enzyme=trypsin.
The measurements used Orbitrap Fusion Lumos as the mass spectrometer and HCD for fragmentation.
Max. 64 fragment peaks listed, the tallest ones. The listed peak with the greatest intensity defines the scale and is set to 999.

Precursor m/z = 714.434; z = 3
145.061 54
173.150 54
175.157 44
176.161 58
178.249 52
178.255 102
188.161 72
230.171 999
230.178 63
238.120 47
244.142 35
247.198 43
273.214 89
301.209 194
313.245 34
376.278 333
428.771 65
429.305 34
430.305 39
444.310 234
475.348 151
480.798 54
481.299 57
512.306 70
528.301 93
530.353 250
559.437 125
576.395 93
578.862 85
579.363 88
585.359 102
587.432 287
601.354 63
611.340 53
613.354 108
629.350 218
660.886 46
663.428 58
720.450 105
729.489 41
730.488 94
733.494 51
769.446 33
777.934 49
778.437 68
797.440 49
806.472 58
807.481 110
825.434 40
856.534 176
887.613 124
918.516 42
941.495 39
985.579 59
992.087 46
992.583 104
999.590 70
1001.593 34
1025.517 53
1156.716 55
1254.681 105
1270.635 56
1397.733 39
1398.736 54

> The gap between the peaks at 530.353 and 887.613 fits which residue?
Gap of 357.260 observed, consistent with residue mass 357.258 for lysine (K) with a TMT 6/10/11-plex tag.

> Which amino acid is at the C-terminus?
Lysine, K.

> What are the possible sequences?
1. (tmt)-K(tmt)PGDEPGDK(tmt)PGK(tmt) (very strong)

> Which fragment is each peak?
230.171 is intact tag | 376.278 is y1 | 428.771 is b4++ | 444.310 is y4++ | 530.353 is y3 | 559.437 is a1 | 578.862 is y7++ | 579.363 is y7++ M+1 | 587.432 is b1 | 777.934 is y11++ | 778.437 is y11++ M+1 | 806.472 is b9++ | 856.534 is b4 | 887.613 is y4 | 985.579 is b5 | 1156.716 is y7 | 1254.681 is b8